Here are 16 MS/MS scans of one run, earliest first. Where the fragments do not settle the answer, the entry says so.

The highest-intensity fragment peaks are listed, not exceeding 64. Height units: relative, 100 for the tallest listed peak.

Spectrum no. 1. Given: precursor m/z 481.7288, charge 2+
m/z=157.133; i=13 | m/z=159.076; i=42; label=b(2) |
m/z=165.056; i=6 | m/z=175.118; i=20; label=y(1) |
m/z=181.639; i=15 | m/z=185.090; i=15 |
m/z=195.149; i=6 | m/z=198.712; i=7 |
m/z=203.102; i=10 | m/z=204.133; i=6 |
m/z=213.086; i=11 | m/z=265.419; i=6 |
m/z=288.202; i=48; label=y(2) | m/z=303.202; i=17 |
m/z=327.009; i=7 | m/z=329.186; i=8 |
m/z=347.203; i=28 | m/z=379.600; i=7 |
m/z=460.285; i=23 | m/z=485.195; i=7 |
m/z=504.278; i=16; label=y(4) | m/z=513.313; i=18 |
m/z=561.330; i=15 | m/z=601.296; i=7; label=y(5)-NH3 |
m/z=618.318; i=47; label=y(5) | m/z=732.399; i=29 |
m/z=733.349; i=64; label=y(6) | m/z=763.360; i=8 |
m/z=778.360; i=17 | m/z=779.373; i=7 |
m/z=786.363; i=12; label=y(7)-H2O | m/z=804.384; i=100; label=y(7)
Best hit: SAADNTDLR
Posterior probability: 99%
PTMs: none; Chemical formula: C37H63N13O17; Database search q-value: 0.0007; Organism: Saccharomyces cerevisiae; Peptide ends: one end was not made by the enzyme

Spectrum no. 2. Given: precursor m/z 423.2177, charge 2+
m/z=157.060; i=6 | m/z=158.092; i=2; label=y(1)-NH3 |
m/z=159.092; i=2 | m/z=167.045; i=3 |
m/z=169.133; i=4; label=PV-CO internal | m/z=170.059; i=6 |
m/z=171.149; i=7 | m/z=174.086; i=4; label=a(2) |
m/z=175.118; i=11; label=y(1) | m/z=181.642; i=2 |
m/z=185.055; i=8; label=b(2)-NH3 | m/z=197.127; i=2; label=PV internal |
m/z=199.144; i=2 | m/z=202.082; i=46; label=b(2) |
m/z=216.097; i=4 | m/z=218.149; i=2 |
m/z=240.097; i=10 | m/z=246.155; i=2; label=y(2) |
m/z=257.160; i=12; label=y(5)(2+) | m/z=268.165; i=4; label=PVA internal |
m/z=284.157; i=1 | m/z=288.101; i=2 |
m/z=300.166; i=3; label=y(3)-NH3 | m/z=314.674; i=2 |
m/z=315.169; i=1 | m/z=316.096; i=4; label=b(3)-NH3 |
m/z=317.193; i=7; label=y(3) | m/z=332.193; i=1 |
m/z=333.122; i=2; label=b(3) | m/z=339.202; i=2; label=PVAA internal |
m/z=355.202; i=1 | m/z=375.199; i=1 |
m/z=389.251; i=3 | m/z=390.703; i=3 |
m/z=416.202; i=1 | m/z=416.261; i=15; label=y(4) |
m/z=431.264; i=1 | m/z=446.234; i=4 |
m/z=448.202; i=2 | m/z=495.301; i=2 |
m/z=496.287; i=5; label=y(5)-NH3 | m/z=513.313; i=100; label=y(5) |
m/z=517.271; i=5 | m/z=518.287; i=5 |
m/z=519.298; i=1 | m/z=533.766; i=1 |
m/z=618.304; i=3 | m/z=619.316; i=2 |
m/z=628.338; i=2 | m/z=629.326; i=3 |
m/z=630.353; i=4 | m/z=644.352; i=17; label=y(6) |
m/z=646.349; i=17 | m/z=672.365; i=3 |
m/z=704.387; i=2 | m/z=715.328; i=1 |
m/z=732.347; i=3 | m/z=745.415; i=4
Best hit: SNMPVAAR
Posterior probability: 99%
PTMs: none; Chemical formula: C34H60N12O11S; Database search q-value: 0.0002; Organism: Saccharomyces cerevisiae; Peptide ends: one end was not made by the enzyme

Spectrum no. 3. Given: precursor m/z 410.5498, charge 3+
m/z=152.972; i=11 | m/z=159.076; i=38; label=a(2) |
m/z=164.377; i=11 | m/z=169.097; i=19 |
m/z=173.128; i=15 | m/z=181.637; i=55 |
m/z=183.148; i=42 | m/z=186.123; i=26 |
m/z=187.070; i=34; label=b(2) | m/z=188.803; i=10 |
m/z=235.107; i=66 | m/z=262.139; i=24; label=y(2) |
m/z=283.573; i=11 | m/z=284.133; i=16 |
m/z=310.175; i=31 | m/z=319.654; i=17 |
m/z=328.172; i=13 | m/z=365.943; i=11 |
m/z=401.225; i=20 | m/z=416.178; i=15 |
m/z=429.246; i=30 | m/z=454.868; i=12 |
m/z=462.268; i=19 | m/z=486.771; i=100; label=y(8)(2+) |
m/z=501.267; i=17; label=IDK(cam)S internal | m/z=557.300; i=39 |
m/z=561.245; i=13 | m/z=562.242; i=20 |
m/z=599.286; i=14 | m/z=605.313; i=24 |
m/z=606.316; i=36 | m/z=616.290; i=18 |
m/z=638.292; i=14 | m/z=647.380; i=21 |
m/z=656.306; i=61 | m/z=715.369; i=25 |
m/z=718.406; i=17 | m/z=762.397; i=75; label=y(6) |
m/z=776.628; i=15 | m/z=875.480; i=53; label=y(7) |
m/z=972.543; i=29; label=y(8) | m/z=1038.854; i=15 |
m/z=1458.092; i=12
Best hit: ADAPIDK(cam)SIDK
Posterior probability: 60%

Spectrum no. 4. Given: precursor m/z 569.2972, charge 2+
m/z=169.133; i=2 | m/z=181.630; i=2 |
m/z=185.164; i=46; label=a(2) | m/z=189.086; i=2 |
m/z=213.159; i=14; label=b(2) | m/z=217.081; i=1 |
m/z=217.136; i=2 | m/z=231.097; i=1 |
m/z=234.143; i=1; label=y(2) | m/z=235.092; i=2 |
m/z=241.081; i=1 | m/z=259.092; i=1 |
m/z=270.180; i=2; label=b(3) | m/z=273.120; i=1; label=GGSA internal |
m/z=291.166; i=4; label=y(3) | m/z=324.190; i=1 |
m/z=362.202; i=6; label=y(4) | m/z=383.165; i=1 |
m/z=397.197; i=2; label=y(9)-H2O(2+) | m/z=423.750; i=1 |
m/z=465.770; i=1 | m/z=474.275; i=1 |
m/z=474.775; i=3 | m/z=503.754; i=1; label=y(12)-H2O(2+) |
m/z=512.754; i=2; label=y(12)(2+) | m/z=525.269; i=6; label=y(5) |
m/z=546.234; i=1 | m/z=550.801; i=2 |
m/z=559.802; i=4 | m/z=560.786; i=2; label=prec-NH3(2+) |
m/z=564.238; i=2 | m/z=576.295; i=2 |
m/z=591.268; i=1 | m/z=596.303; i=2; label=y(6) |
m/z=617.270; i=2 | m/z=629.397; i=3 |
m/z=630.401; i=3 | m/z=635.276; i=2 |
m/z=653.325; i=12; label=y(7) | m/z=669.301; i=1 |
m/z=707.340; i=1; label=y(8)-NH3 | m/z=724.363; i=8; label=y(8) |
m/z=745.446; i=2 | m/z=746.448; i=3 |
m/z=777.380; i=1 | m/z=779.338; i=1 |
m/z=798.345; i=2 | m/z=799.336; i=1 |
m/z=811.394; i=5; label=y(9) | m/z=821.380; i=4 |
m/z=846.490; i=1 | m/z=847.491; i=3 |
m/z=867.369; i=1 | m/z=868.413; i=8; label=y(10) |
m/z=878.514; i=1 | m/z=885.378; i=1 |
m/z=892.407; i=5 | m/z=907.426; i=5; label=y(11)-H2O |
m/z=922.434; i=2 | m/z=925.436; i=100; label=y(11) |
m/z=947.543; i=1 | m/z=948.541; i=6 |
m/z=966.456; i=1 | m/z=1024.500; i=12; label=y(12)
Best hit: IVGGSAGAYAGSK
Posterior probability: 99%
PTMs: none; Chemical formula: C49H80N14O17; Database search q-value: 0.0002; Organism: Saccharomyces cerevisiae; Peptide ends: one end was not made by the enzyme

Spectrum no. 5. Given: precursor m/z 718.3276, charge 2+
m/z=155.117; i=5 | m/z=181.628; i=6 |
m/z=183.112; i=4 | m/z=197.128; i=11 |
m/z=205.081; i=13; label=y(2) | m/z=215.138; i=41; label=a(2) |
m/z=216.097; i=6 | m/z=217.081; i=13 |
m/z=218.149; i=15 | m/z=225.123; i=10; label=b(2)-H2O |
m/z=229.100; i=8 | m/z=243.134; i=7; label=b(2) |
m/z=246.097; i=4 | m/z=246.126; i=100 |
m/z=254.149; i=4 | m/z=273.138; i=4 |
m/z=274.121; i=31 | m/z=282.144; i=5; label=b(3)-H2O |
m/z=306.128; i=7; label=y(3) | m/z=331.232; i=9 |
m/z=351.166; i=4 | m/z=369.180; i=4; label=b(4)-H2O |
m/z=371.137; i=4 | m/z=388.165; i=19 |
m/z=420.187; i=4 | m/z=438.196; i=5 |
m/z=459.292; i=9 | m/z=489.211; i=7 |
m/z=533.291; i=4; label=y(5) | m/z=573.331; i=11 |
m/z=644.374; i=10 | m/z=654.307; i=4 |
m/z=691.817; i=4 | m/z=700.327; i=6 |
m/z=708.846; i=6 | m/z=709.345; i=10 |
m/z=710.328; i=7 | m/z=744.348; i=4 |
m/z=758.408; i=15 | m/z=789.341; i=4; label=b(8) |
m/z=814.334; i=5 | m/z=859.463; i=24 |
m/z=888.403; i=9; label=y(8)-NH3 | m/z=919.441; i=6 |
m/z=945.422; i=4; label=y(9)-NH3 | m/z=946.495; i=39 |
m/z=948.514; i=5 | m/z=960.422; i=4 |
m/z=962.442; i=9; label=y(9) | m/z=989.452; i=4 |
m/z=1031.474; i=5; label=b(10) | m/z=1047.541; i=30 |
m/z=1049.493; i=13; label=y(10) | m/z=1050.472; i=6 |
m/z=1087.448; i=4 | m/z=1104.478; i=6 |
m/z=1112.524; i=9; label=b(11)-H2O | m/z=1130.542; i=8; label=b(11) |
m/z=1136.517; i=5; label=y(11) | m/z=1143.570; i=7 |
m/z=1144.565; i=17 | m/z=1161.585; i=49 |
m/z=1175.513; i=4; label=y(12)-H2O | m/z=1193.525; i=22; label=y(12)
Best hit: EIGSSGEENKVTDA
Posterior probability: 99%
PTMs: none; Chemical formula: C57H94N16O27; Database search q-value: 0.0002; Organism: Saccharomyces cerevisiae; Peptide ends: one end was not made by the enzyme

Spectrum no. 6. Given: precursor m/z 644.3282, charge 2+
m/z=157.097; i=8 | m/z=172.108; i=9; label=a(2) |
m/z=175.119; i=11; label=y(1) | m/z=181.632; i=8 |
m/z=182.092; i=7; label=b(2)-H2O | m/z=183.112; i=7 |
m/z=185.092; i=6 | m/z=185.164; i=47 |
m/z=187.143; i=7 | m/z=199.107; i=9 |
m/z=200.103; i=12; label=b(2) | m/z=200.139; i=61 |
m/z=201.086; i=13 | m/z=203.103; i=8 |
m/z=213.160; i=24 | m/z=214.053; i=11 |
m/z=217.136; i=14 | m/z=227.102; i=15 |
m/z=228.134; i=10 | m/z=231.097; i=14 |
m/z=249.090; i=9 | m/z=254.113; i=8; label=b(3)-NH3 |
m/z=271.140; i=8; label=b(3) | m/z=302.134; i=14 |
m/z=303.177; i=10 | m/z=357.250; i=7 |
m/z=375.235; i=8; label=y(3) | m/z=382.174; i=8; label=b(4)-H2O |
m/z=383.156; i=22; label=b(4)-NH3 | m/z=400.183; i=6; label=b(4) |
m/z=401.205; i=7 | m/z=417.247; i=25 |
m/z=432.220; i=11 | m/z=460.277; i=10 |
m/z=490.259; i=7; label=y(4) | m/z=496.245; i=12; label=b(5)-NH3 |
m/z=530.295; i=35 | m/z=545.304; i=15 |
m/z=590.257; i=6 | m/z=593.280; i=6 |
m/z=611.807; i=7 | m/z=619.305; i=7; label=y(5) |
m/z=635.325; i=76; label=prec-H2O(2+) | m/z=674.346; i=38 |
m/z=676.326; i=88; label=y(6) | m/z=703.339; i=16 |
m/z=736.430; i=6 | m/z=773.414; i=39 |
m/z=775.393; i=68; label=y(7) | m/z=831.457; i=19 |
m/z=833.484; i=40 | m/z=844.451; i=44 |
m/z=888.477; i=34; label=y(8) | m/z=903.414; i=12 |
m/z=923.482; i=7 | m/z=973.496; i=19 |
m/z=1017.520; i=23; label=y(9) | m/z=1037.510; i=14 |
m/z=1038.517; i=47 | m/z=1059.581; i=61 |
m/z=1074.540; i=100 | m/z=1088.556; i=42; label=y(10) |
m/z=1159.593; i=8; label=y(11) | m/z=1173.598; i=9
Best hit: QAAELVGEDLSR
Posterior probability: 99%
PTMs: none; Chemical formula: C53H90N16O21; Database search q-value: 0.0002; Organism: Saccharomyces cerevisiae; Peptide ends: one end was not made by the enzyme

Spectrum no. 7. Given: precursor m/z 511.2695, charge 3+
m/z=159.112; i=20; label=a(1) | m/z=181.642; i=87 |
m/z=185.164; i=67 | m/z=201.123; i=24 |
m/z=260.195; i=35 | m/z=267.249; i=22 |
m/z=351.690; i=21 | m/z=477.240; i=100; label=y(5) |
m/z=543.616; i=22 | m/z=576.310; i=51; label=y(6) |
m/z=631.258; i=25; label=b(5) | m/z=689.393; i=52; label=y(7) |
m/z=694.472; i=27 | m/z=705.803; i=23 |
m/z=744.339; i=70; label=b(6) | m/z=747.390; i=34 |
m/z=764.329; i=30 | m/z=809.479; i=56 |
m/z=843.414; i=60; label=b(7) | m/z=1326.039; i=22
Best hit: K(cm)DVDDIVLVGGSTR
Posterior probability: 35%

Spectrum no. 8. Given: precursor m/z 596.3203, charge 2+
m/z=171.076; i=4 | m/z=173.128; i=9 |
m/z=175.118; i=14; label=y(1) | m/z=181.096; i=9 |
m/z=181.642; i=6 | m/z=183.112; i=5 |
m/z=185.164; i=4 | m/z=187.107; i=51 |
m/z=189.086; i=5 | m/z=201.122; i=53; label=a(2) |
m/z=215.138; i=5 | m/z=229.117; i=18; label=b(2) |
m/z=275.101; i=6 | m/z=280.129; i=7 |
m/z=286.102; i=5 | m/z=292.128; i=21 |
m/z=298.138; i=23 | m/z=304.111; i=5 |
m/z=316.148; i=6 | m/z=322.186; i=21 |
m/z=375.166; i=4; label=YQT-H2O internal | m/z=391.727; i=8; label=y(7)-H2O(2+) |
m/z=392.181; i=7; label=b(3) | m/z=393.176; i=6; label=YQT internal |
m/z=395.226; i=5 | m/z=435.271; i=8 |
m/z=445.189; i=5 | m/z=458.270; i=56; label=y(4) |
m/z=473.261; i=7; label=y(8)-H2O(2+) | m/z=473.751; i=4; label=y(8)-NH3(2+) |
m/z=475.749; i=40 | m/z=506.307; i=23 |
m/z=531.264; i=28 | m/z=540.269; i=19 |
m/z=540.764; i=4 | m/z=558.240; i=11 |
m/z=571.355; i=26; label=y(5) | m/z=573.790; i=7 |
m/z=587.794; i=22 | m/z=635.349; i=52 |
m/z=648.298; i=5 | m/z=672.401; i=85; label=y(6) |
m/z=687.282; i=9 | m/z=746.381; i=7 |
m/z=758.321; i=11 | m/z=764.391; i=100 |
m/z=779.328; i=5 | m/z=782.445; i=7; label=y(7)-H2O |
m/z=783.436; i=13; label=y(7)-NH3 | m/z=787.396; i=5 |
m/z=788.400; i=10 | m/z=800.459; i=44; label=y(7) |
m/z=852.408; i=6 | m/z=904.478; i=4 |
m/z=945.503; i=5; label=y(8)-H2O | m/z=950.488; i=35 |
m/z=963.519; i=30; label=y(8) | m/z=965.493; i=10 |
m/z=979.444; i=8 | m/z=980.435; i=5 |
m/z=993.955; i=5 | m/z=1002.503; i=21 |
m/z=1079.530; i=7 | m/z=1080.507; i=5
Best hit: DIYQTLPVSR
Posterior probability: 99%
PTMs: none; Chemical formula: C53H86N14O17; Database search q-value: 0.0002; Organism: Saccharomyces cerevisiae; Peptide ends: one end was not made by the enzyme

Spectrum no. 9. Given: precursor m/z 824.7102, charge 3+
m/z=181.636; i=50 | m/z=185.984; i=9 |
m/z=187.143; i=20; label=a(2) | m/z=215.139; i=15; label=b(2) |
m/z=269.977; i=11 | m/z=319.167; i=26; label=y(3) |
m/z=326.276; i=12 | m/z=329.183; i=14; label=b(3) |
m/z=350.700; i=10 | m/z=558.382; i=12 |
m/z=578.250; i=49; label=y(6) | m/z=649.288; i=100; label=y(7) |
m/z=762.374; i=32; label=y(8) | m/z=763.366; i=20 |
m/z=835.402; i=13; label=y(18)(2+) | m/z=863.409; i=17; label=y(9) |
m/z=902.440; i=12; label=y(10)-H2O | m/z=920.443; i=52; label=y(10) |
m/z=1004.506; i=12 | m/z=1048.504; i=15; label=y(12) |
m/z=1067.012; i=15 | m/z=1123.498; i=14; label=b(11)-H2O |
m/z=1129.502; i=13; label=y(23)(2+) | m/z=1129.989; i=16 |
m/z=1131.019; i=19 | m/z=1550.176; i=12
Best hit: LTNMDEVHGGSPWGAGTIAGSDGSR
Posterior probability: 90%
PTMs: none; Chemical formula: C102H158N32O38S; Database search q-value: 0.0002; Organism: Saccharomyces cerevisiae; Peptide ends: one end was not made by the enzyme

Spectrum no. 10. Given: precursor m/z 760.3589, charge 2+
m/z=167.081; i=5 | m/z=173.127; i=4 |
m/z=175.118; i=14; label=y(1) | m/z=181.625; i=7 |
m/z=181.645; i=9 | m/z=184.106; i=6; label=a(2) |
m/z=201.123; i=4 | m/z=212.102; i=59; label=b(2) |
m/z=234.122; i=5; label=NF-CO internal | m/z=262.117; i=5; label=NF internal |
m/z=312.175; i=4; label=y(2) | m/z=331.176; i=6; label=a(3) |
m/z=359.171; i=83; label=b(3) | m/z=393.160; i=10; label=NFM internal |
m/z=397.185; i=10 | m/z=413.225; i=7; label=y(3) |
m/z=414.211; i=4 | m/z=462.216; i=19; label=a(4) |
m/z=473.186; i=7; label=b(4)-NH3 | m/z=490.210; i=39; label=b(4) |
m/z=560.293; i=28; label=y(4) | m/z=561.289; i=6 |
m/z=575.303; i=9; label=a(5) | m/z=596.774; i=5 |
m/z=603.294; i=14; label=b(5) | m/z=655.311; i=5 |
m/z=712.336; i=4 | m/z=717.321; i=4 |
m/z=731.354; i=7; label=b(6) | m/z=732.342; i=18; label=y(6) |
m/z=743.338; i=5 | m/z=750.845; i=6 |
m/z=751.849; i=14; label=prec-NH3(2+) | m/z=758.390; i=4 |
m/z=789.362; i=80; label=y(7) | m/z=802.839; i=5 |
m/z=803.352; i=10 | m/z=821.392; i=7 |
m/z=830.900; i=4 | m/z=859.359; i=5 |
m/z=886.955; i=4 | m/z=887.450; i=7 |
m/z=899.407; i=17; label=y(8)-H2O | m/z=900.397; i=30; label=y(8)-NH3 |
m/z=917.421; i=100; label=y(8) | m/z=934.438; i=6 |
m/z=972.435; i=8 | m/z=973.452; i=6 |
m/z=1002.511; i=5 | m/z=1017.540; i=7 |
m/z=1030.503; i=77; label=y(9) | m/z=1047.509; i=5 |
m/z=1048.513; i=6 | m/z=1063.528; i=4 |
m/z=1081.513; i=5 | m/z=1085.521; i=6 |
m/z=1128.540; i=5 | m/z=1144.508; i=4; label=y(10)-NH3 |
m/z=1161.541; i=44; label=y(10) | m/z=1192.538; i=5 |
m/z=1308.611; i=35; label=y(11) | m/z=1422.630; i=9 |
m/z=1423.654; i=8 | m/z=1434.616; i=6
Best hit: PNFMIQGGDFTHR
Posterior probability: 99%
PTMs: none; Chemical formula: C67H98N20O19S; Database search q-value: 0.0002; Organism: Saccharomyces cerevisiae; Peptide ends: one end was not made by the enzyme

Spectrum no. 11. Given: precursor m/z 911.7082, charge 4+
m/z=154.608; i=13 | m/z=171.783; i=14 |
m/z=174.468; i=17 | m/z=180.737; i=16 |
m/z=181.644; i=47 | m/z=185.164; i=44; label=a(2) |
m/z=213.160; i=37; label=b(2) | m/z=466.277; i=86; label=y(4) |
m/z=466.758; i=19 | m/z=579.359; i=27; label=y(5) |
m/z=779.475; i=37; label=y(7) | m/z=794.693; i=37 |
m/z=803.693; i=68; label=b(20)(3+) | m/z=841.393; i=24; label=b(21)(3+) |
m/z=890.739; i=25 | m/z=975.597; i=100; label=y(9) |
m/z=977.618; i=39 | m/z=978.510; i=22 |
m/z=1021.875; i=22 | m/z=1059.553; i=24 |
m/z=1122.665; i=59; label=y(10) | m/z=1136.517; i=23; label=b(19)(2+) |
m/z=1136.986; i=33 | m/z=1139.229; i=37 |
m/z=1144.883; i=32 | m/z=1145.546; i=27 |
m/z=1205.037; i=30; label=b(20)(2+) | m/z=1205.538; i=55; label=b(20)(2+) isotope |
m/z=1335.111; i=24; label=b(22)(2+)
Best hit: IVEELEEQHQNIEHQN(deam)GNEHIFPVSIIPPPR
Posterior probability: 55%
Other contenders: IVEELEEQHQN(deam)IEHQNGNEHIFPVSIIPPPR (10%); IVEELEEQHQNIEHQNGN(deam)EHIFPVSIIPPPR (10%)

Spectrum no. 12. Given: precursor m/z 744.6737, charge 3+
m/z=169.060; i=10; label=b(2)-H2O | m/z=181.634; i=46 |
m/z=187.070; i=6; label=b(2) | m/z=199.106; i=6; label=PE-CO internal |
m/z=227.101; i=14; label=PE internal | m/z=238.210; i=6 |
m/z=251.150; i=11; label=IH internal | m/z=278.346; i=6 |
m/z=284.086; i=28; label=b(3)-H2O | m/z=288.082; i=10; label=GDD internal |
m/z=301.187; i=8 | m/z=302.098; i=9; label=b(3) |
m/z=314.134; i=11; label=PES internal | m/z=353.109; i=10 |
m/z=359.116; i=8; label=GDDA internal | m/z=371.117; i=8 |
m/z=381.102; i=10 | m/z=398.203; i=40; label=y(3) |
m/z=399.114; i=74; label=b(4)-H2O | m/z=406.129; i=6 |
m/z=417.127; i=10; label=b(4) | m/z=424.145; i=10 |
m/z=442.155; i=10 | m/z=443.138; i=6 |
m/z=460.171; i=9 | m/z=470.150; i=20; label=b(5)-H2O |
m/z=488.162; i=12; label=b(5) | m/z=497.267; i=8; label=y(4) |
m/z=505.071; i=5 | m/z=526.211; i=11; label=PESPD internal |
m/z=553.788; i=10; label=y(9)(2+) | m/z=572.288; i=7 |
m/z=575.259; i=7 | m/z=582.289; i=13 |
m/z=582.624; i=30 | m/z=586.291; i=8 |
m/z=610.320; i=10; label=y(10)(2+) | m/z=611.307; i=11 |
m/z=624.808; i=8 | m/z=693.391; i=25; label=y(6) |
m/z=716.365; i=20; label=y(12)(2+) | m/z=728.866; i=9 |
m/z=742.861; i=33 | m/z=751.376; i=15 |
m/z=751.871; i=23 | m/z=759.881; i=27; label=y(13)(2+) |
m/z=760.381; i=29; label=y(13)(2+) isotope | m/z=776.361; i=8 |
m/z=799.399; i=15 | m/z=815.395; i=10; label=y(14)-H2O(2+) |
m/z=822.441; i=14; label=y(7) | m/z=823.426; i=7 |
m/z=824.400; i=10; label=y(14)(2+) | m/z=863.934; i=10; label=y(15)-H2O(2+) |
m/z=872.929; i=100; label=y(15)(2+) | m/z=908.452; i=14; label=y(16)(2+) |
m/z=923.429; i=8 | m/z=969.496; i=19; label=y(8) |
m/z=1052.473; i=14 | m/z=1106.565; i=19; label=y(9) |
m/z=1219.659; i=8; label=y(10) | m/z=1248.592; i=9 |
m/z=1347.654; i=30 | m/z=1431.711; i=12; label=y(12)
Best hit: EGDDAPESPDIHFEPVVHLE
Posterior probability: 99%
PTMs: none; Chemical formula: C98H142N24O36; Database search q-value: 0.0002; Organism: Saccharomyces cerevisiae; Peptide ends: one end was not made by the enzyme

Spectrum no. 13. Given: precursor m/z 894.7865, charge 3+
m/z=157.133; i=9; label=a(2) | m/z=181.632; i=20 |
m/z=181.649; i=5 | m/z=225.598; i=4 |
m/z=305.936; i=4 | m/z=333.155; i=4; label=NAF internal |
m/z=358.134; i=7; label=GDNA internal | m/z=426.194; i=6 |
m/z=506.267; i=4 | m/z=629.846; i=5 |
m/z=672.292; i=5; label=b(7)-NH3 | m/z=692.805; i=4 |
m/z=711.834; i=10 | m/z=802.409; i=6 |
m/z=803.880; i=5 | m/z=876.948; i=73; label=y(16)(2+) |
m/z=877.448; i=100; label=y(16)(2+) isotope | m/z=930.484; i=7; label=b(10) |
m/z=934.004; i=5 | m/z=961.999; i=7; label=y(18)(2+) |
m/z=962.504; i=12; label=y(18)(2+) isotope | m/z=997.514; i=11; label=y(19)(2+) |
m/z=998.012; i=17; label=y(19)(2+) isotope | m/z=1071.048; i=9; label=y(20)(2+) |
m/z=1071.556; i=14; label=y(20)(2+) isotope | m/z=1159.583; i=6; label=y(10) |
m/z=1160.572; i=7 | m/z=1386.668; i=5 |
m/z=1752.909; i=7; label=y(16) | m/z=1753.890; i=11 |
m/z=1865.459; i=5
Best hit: AIGDNAFAGLPPTAQVAHQEAEYLAK
Posterior probability: 60%

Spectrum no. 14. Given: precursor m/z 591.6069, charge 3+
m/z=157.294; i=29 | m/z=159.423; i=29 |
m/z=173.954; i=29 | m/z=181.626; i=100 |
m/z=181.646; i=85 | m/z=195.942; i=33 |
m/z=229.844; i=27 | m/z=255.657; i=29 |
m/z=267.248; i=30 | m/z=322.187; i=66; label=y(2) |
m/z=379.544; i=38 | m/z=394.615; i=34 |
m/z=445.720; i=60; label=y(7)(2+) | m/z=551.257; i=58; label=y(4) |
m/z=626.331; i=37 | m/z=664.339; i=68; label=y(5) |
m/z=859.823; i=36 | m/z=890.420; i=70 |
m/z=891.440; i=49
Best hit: QFESYIDPEINDFR
Posterior probability: 90%
PTMs: none; Chemical formula: C80H113N19O27; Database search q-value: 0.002; Organism: Saccharomyces cerevisiae; Peptide ends: one end was not made by the enzyme

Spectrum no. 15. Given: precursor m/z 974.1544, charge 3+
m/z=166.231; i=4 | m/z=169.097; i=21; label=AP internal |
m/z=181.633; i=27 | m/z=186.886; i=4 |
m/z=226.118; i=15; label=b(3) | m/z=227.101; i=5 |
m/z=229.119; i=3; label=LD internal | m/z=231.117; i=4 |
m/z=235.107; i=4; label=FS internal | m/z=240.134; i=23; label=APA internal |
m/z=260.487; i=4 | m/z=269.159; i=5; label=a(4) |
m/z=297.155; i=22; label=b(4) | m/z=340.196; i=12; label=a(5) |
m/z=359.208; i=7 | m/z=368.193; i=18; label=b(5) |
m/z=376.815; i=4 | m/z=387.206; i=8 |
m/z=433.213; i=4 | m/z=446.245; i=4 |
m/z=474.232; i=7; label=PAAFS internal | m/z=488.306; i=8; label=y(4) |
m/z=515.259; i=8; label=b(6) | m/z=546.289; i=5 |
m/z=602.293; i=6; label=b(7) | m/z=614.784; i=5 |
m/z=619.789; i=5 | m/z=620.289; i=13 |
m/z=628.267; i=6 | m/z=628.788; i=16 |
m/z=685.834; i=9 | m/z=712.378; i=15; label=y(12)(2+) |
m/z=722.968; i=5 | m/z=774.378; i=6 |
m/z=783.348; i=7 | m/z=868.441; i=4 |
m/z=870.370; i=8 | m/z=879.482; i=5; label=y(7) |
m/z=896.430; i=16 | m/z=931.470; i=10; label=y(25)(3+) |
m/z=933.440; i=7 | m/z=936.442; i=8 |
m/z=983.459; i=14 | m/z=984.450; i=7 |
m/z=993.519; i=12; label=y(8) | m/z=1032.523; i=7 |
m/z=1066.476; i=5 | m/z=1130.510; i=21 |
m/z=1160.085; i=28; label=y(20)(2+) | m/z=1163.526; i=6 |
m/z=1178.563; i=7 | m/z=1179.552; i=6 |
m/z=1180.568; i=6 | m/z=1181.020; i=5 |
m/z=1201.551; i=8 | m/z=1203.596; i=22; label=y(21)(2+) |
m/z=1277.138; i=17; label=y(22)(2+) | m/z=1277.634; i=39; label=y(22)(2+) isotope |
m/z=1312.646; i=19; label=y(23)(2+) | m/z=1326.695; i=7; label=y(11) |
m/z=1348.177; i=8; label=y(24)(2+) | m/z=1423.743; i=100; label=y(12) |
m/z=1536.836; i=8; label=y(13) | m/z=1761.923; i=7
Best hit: GAPAAFSPTC(cam)TVSHIPGYINYLDELVK
Posterior probability: 90%
PTMs: carbamidomethylation on C10; Chemical formula: C133H202N32O40S; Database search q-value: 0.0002; Organism: Saccharomyces cerevisiae; Peptide ends: one end was not made by the enzyme

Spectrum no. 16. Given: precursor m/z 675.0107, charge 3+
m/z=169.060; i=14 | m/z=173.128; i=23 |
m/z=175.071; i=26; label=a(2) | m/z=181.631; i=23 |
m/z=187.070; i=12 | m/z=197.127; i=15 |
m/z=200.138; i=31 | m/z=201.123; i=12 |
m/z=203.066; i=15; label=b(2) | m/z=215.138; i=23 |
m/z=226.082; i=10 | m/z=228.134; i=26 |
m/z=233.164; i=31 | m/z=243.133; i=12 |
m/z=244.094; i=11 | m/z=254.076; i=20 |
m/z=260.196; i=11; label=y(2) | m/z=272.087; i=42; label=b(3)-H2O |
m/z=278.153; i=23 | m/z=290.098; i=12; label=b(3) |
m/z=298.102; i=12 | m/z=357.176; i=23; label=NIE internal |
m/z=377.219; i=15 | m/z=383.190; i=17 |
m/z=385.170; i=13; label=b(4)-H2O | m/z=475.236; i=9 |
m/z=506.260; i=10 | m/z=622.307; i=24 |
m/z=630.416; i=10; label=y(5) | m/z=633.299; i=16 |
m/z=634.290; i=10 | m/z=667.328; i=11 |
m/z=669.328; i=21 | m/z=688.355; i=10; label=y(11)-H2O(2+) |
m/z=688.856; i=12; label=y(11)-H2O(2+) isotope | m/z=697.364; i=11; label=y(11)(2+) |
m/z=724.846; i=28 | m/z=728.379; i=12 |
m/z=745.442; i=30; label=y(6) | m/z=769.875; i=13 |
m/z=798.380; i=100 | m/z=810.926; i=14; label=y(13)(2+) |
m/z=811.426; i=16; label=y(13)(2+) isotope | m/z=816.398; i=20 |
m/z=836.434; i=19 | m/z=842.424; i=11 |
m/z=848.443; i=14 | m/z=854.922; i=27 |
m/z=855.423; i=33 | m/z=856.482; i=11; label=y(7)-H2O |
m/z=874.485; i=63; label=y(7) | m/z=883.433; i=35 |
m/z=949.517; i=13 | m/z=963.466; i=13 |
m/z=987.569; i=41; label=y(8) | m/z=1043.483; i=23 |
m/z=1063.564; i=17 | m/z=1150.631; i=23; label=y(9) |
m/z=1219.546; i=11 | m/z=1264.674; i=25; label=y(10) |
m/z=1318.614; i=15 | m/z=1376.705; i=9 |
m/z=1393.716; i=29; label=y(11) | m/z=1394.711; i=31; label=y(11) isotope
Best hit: DSSINIENYLEDAK(cm)LIK
Posterior probability: 70%

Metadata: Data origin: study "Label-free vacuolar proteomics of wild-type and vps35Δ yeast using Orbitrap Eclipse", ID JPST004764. This sample is of Saccharomyces cerevisiae origin. Conditions of this sample: strain: BY4741; material: isolated vacuoles; genotype: vps35 deletion; time: stationary phase. Protein cleavage by trypsin. The mass spectrometer used was Orbitrap Eclipse, with HCD as the fragmentation method.